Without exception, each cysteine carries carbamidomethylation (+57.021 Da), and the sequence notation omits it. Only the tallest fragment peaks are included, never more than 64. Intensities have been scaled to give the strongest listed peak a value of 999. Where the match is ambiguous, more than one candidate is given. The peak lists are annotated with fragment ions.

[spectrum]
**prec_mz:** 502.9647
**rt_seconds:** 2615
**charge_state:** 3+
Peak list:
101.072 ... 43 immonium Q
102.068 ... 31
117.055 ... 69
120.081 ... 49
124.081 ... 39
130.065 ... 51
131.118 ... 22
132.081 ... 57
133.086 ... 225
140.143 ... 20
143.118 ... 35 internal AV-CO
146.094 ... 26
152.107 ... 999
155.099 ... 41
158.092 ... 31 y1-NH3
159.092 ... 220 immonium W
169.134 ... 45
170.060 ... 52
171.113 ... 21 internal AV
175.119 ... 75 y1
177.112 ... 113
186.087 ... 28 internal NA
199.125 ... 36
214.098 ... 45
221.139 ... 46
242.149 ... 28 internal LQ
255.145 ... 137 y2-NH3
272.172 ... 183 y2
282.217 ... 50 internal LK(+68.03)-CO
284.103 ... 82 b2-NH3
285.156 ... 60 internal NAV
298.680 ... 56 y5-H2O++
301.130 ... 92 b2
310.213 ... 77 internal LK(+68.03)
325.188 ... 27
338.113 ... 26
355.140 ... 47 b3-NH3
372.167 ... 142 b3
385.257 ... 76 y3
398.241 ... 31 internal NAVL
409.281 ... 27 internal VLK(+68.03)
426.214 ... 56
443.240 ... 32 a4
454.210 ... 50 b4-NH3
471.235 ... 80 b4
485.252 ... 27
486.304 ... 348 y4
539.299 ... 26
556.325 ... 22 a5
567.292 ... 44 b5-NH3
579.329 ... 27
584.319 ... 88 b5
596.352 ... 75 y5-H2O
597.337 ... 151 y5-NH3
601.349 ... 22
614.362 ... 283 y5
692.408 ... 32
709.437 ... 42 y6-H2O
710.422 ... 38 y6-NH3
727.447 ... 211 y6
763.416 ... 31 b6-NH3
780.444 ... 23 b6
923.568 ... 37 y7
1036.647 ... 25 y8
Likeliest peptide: WNAVLK(+68.03)LQTLPR
Assignment confidence: 0.99
Modified residues: crotonylation on K6 | Molecular formula: C71H115N19O17 | Theoretical neutral mass: 1505.8718 Da | Precursor error: +0.3 ppm | Intensity explained: 59% | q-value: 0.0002 | Order not fixed by the main ion series: W1-N2

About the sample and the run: Organism: Escherichia coli. Recorded for this sample: material: whole-cell protein; genotype: wild type; extract: crotonyl-lysine peptide enrichment. The proteins had been digested by trypsin. Acquired on Q Exactive with HCD.